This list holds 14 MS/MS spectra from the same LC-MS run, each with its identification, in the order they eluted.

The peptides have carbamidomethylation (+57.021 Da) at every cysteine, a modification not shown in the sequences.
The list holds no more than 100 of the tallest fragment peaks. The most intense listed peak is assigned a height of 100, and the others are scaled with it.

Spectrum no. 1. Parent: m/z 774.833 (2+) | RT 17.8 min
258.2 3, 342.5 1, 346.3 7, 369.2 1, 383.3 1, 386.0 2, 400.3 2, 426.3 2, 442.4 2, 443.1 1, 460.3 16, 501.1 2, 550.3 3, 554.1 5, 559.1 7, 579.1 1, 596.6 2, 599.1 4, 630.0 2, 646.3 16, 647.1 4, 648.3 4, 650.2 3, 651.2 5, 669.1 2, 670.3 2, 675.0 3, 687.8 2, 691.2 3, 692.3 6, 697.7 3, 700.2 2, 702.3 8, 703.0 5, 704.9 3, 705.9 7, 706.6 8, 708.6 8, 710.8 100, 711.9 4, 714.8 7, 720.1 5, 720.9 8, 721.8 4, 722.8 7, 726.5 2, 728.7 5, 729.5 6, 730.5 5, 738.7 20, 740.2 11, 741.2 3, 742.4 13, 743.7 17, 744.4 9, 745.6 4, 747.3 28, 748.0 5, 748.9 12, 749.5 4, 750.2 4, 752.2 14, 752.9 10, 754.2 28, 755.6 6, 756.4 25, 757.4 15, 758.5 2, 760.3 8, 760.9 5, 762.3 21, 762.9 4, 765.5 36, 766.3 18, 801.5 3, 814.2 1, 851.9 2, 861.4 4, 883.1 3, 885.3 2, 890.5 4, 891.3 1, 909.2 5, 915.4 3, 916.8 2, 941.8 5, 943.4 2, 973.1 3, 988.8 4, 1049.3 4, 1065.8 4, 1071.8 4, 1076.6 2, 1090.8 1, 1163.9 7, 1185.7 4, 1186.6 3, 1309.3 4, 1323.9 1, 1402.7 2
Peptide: GAPCSDADESVNQAK [confident, 99%]
Species: Eubacterium limosum
Assigned peaks:
  346.3 y3
  460.3 y4
  646.3 y6
  890.5 y8
  1076.6 y10
  710.8 y13^2
  386.0 b4
  943.4 y9-H2O
  756.4 b8-H2O
  885.3 b9-H2O
  765.5 precursor-H2O^2
  647.1 y6 M+1
  757.4 b8-H2O M+1

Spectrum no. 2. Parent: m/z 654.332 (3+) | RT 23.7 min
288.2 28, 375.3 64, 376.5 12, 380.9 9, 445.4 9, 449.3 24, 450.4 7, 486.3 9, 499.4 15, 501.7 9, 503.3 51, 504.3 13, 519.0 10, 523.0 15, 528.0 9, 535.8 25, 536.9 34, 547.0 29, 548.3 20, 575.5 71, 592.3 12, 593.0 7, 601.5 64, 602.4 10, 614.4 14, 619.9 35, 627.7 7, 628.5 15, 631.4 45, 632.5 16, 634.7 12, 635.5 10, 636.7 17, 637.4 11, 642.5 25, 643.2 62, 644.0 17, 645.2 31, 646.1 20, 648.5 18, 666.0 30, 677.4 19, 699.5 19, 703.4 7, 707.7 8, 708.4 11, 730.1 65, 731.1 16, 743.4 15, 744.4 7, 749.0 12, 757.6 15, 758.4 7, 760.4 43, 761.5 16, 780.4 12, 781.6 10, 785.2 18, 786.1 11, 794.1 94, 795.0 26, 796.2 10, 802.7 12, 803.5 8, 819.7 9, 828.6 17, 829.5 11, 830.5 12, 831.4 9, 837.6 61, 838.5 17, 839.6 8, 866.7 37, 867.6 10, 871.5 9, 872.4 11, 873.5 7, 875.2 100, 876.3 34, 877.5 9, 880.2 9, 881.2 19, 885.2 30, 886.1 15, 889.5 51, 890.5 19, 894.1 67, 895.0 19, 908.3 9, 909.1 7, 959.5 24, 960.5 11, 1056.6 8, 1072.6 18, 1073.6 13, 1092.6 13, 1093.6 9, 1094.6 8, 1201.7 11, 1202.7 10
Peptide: KAEGLTTEELEEQQSLR [confident, 99%]
Species: Eubacterium limosum
Assigned peaks:
  288.2 y2
  375.3 y3
  503.3 y4
  631.4 y5
  760.4 y6
  889.5 y7
  445.4 y7^2
  501.7 y8^2
  499.4 b5
  830.5 b8
  959.5 b9
  1072.6 b10
  536.9 b10^2
  1201.7 b11
  601.5 b11^2
  666.0 b12^2
  730.1 b13^2
  794.1 b14^2
  837.6 b15^2
  894.1 b16^2
  486.3 y4-NH3
  614.4 y5-NH3
  743.4 y6-NH3
  885.2 b16-H2O^2
  872.4 y7-NH3 or y15-H2O^2
  648.5 precursor-H2O^3
  376.5 y3 M+1
  504.3 y4 M+1
  632.5 y5 M+1
  744.4 y6-NH3 M+1
  761.5 y6 M+1
  890.5 y7 M+1
  960.5 b9 M+1
  1073.6 b10 M+1
  1202.7 b11 M+1

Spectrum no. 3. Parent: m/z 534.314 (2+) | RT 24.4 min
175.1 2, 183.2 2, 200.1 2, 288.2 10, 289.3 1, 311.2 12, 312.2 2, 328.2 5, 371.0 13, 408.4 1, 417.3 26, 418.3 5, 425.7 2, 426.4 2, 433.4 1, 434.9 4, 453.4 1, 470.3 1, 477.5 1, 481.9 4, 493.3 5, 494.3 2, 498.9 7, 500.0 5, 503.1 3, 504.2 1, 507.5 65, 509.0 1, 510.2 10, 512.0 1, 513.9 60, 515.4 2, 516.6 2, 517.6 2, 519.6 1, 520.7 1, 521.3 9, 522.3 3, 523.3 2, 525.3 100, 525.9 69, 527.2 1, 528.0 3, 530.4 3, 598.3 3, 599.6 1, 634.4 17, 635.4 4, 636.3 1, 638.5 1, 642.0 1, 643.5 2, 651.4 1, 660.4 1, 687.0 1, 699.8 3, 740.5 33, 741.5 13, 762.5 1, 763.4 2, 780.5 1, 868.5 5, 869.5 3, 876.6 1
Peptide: QAQPIIEIR [confident, 99%]
Assigned peaks:
  288.2 y2
  417.3 y3
  530.4 y4
  740.5 y6
  371.0 y6^2
  868.5 y7
  434.9 y7^2
  200.1 b2
  328.2 b3
  311.2 b3-NH3
  521.3 b5-NH3
  634.4 b6-NH3
  525.3 precursor-H2O^2
  418.3 y3 M+1
  522.3 b5-NH3 M+1
  635.4 b6-NH3 M+1
  741.5 y6 M+1
  869.5 y7 M+1

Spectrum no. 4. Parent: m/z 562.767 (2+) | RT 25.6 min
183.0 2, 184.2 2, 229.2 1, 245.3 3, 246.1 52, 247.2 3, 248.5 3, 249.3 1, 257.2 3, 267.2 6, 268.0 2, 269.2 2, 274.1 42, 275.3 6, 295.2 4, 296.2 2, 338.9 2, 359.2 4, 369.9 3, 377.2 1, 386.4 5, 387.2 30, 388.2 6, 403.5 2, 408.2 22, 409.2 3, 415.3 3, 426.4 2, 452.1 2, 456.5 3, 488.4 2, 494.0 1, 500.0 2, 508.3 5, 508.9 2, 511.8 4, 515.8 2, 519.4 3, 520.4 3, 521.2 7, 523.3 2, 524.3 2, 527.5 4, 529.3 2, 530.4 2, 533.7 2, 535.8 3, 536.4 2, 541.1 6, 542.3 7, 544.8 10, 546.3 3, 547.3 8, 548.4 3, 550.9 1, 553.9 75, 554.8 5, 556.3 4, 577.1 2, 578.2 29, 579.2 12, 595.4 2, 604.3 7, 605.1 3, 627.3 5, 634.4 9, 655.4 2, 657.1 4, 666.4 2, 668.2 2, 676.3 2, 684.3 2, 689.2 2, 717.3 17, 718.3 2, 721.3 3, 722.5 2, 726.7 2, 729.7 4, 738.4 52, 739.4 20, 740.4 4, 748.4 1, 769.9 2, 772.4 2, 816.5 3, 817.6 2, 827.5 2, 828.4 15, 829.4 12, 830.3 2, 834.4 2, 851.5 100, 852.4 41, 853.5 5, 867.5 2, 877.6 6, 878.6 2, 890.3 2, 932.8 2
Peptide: CILCGLCTK [confident, 99%]
Assigned peaks:
  408.2 y3
  578.2 y5
  738.4 y6
  851.5 y7
  274.1 b2
  387.2 b3
  547.3 b4
  604.3 b5
  717.3 b6
  721.3 y6-NH3
  834.4 y7-NH3
  529.3 b4-H2O
  246.1 a2
  359.2 a3
  553.9 precursor-H2O^2
  388.2 b3 M+1
  409.2 y3 M+1
  548.4 b4 M+1
  579.2 y5 M+1
  605.1 b5 M+1
  718.3 b6 M+1
  739.4 y6 M+1
  852.4 y7 M+1

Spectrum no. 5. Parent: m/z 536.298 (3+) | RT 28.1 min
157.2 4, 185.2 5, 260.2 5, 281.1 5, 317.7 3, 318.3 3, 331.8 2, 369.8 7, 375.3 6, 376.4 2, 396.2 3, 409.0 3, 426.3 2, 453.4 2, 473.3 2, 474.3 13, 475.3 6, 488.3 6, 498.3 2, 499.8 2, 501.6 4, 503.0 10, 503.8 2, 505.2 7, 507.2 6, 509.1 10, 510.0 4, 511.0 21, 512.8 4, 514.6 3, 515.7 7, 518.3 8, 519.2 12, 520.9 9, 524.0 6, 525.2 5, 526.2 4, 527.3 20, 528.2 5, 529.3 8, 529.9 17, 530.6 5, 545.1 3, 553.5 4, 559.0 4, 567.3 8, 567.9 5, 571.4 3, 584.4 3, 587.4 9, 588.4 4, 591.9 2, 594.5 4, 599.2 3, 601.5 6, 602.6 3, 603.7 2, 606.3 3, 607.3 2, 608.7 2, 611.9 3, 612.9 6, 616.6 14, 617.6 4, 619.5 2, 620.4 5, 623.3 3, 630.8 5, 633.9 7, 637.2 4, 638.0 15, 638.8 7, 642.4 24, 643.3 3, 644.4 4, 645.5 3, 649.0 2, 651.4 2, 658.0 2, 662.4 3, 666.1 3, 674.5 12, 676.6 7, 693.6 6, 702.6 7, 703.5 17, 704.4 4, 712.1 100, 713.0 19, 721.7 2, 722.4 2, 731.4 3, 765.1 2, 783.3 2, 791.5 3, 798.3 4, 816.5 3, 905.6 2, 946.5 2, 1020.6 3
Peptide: ALAAHVVENDLVDLK [confident, 99%]
Assigned peaks:
  260.2 y2
  375.3 y3
  474.3 y4
  587.4 y5
  816.5 y7
  712.1 y13^2
  185.2 b2
  662.4 b7
  791.5 b8
  905.6 b9
  1020.6 b10
  511.0 b10^2
  567.3 b11^2
  674.5 b13^2
  376.4 y3 M+1
  588.4 y5 M+1

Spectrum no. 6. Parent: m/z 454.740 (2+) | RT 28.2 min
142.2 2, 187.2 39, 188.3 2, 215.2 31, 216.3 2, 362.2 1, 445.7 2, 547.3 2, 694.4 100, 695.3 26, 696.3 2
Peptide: TIFDDLGK [fairly confident, 90%]
Assigned peaks:
  694.4 y6
  215.2 b2
  362.2 b3
  187.2 a2
  445.7 precursor-H2O^2
  695.3 y6 M+1

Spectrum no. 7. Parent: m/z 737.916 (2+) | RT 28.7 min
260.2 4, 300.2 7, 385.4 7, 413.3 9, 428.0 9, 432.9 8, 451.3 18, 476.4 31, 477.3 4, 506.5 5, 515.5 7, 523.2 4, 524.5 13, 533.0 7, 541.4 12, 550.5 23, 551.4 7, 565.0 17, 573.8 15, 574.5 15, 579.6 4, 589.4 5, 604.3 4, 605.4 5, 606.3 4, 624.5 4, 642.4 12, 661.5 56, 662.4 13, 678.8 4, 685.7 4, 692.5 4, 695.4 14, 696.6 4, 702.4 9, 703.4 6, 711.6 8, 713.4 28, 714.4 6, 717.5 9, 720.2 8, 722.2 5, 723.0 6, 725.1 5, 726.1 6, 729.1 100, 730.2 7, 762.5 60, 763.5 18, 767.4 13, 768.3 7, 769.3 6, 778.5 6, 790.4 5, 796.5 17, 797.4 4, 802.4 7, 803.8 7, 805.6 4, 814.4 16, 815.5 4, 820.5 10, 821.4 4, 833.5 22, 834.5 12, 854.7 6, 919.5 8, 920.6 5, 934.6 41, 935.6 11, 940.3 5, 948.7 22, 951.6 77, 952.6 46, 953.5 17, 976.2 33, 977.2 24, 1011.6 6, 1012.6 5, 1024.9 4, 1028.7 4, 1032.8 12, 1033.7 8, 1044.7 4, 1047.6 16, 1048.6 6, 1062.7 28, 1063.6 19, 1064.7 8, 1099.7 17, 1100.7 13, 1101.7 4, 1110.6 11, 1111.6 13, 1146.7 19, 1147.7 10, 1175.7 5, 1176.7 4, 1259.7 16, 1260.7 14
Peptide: VAEIQTATPLYLR [confident, 99%]
Assigned peaks:
  451.3 y3
  661.5 y5
  762.5 y6
  833.5 y7
  934.6 y8
  1062.7 y9
  1175.7 y10
  300.2 b3
  413.3 b4
  541.4 b5
  642.4 b6
  713.4 b7
  814.4 b8
  1044.7 y9-H2O
  624.5 b6-H2O
  695.4 b7-H2O
  796.5 b8-H2O
  385.4 a4
  729.1 precursor-H2O^2
  662.4 y5 M+1
  696.6 b7-H2O M+1
  714.4 b7 M+1
  763.5 y6 M+1
  834.5 y7 M+1
  935.6 y8 M+1
  1063.6 y9 M+1
  1176.7 y10 M+1

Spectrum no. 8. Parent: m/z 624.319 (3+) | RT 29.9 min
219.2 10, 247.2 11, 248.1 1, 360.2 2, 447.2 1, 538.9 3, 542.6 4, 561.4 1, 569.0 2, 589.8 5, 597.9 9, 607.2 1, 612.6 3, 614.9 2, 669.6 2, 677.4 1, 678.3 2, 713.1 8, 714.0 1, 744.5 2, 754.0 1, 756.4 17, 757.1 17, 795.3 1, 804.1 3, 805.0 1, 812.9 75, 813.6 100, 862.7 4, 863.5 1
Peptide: FVISSTDFDKLDEVQK [fairly confident, 90%]
Assigned peaks:
  669.6 y11^2
  713.1 y12^2
  756.4 y13^2
  812.9 y14^2
  542.6 y14^3
  247.2 b2
  360.2 b3
  804.1 y14-H2O^2
  219.2 a2

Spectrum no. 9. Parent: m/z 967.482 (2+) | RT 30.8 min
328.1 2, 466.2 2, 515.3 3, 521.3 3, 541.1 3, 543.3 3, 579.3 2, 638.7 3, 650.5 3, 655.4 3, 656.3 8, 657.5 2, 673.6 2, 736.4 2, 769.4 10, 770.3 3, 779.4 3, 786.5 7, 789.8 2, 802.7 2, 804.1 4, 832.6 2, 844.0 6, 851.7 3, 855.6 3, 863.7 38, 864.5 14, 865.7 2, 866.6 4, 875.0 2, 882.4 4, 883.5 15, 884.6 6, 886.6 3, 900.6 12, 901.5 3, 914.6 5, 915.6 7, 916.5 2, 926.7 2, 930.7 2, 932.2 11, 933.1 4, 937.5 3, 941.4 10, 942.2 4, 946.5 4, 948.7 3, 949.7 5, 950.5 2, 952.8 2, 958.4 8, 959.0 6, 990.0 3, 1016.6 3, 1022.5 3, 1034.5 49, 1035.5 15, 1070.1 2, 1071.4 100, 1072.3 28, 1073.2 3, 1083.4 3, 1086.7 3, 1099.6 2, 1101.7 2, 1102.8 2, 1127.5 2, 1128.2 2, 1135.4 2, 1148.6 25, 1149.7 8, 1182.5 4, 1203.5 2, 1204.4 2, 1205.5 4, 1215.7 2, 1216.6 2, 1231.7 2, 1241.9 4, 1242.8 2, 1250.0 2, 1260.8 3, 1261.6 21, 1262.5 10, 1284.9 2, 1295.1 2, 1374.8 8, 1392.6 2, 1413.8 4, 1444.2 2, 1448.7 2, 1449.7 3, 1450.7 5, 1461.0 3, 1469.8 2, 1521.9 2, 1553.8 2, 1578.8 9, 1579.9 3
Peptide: NAGIGFILNPGTEEGTSTR [confident, 99%]
Assigned peaks:
  521.3 y5
  650.5 y6
  779.4 y7
  937.5 y9
  1034.5 y10
  1148.6 y11
  1261.6 y12
  1374.8 y13
  1521.9 y14
  1578.8 y15
  786.5 b8
  900.6 b9
  1284.9 b13
  1413.8 b14
  1016.6 y10-H2O
  543.3 b6-NH3
  655.4 b7-H2O
  656.3 b7-NH3
  769.4 b8-NH3
  883.5 b9-NH3
  657.5 b7-NH3 M+1
  770.3 b8-NH3 M+1
  884.6 b9-NH3 M+1
  901.5 b9 M+1
  1035.5 y10 M+1
  1149.7 y11 M+1
  1262.5 y12 M+1
  1579.9 y15 M+1

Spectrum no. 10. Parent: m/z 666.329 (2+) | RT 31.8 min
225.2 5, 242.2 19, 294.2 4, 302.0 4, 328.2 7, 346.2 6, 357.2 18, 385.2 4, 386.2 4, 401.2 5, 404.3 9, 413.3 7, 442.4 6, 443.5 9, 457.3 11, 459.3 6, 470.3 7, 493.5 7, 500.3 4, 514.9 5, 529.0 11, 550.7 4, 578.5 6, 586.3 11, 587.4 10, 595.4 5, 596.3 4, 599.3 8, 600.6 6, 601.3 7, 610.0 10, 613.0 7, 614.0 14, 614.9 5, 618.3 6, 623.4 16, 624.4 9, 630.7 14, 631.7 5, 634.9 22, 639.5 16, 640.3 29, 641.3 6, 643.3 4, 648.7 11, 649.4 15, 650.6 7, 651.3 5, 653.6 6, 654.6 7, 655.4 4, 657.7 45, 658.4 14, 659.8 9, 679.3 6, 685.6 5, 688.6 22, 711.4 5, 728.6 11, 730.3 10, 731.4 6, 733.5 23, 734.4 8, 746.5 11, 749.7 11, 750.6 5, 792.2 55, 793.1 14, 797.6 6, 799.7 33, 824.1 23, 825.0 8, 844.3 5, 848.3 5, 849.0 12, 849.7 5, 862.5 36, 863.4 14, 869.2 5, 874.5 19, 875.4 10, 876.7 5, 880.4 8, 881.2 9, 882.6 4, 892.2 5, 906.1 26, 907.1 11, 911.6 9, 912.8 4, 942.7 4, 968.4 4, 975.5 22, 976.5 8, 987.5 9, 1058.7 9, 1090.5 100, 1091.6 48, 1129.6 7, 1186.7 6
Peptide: LQDIEFEYFK [confident, 99%]
Assigned peaks:
  294.2 y2
  457.3 y3
  586.3 y4
  733.5 y5
  862.5 y6
  975.5 y7
  1090.5 y8
  610.0 y9^2
  242.2 b2
  357.2 b3
  470.3 b4
  599.3 b5
  746.5 b6
  225.2 b2-NH3
  442.4 a4
  657.7 precursor-H2O^2
  734.4 y5 M+1
  863.4 y6 M+1
  976.5 y7 M+1
  1091.6 y8 M+1

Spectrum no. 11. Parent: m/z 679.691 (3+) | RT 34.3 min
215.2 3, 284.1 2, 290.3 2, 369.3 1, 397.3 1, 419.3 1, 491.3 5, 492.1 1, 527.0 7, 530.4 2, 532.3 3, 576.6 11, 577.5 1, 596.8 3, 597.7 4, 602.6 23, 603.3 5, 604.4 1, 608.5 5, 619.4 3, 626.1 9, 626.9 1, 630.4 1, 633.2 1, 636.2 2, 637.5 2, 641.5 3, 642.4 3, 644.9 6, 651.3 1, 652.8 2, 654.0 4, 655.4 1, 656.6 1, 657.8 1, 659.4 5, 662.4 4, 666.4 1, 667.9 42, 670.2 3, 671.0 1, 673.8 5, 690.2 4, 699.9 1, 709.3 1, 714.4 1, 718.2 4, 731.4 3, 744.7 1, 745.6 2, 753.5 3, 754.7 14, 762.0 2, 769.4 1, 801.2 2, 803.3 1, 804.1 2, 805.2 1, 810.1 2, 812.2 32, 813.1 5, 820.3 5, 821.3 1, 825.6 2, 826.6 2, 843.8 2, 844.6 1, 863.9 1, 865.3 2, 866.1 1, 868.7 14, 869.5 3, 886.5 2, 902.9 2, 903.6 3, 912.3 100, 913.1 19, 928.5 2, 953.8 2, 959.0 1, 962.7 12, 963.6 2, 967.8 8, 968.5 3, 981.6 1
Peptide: LTSLDEQVVAHLQALEDR [confident, 99%]
Species: Eubacterium limosum
Assigned peaks:
  532.3 y4
  731.4 y6
  527.0 y9^2
  576.6 y10^2
  626.1 y11^2
  754.7 y13^2
  812.2 y14^2
  868.7 y15^2
  912.3 y16^2
  962.7 y17^2
  215.2 b2
  659.4 b6
  654.0 b12^2
  718.2 b13^2
  753.5 b14^2
  602.6 y16-H2O^3

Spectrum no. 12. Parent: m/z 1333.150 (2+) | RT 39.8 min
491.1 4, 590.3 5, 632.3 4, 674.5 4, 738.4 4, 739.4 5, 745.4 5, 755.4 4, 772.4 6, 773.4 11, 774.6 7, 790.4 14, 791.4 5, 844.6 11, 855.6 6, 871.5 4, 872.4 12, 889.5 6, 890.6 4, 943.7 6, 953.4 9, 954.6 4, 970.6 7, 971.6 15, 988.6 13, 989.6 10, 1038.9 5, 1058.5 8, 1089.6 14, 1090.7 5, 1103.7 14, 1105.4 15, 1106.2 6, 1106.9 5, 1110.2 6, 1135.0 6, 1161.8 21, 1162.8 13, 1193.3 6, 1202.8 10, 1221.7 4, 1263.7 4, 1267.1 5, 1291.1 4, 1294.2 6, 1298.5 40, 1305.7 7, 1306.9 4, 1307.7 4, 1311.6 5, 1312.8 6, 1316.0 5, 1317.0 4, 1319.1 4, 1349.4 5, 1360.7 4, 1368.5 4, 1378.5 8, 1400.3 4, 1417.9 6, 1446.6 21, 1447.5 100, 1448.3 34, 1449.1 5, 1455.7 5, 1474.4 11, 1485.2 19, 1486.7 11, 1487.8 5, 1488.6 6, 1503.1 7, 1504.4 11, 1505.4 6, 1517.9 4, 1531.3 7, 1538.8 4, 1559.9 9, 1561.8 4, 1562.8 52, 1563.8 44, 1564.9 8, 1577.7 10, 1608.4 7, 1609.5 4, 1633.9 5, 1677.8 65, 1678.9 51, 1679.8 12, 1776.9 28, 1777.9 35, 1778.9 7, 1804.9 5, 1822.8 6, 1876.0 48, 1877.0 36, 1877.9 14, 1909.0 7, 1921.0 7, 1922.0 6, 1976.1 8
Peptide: NFNDVTVVVDPEDYDVVLNELEK [confident, 99%]
Species: Eubacterium limosum
Assigned peaks:
  632.3 y5
  745.4 y6
  844.6 y7
  943.7 y8
  1221.7 y10
  1562.8 y13
  1677.8 y14
  1776.9 y15
  1876.0 y16
  1202.8 y21^2
  491.1 b4
  590.3 b5
  790.4 b7
  889.5 b8
  988.6 b9
  1103.7 b10
  1921.0 b17
  674.5 b6-NH3
  772.4 b7-H2O
  773.4 b7-NH3
  871.5 b8-H2O
  872.4 b8-NH3
  970.6 b9-H2O
  971.6 b9-NH3
  1311.6 b12-H2O
  1804.9 b16-NH3
  774.6 b7-NH3 M+1
  791.4 b7 M+1
  890.6 b8 M+1
  989.6 b9 M+1
  1563.8 y13 M+1
  1678.9 y14 M+1
  1777.9 y15 M+1
  1877.0 y16 M+1
  1922.0 b17 M+1

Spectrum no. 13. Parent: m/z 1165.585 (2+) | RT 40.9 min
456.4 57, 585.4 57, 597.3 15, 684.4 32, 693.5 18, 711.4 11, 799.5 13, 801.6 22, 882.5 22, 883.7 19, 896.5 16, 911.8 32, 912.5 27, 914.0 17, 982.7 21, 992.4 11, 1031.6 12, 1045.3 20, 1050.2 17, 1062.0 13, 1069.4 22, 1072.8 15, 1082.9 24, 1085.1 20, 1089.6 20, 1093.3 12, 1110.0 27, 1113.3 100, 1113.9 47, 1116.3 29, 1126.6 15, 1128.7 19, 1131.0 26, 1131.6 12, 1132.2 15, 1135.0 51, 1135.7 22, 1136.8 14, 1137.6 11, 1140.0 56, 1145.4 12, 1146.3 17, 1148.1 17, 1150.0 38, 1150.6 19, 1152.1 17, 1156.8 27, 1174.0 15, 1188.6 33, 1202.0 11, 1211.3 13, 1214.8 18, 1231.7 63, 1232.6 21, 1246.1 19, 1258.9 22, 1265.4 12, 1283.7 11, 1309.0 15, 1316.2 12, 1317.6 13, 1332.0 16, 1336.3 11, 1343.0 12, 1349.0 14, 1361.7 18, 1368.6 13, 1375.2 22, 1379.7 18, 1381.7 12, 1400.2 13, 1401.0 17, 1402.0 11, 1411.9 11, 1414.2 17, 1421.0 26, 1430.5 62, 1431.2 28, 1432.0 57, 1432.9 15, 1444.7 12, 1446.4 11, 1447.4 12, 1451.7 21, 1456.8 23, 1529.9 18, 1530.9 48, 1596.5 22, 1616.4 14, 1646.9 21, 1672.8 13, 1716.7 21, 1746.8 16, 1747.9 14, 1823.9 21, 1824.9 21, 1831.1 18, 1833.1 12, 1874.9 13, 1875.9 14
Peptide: LEGTVDWVFDGEANIVEPIAR [fairly confident, 90%]
Assigned peaks:
  456.4 y4
  585.4 y5
  684.4 y6
  911.8 y8
  982.7 y9
  1283.7 y12
  1529.9 y14
  801.6 b7
  1646.9 b15
  1874.9 b17
  597.3 b6-H2O
  882.5 b8-H2O
  1156.8 precursor-H2O^2
  1875.9 b17 M+1

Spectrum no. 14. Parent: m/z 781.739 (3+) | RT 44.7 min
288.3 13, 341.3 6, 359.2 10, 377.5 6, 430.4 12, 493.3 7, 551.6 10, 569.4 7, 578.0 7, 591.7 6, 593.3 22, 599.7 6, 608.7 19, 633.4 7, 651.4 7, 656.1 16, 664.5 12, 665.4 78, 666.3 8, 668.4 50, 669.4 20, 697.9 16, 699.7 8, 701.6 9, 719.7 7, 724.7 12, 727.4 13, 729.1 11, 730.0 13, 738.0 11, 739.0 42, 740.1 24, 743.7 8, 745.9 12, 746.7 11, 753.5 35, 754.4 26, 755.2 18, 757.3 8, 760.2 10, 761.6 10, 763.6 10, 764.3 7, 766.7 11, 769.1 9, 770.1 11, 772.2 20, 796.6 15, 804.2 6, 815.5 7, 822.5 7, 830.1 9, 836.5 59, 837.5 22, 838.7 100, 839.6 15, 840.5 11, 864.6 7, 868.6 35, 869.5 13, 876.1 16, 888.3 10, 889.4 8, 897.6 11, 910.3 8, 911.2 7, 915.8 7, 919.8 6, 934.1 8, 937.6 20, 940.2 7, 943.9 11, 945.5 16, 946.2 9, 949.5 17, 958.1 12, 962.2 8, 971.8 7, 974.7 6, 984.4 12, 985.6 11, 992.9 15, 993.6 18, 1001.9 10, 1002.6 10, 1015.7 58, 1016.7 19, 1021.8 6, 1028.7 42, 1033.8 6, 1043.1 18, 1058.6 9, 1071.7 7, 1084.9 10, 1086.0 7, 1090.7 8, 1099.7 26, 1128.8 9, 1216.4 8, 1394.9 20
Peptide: INIIDVPGYFDFIGDAYAALR [confident, 99%]
Assigned peaks:
  288.3 y2
  359.2 y3
  430.4 y4
  593.3 y5
  664.5 y6
  836.5 y8
  949.5 y9
  761.6 y13^2
  838.7 y15^2
  945.5 y17^2
  1001.9 y18^2
  1058.6 y19^2
  569.4 b5
  668.4 b6
  822.5 b8
  697.9 b12^2
  876.1 b16^2
  1028.7 b19^2
  651.4 b6-NH3
  992.9 b18^2 or y18-H2O^2
  669.4 b6 M+1
  837.5 y8 M+1

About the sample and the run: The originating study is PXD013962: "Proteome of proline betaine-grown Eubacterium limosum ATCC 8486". Species of origin: Eubacterium limosum. Anaerobic cultures harvested at OD600 0.45; cryogrinding, RIPA and urea/thiourea lysis, TCA precipitation, trypsin digestion; 2D LC (high-pH C18, 8 fractions, then low-pH C18) on Orbitrap Fusion with CID/ETD ion-trap MS2. Proteins were subjected to digestion with trypsin. Data acquired on Orbitrap Fusion. Fragment masses are of low resolution, good to about 0.5 m/z.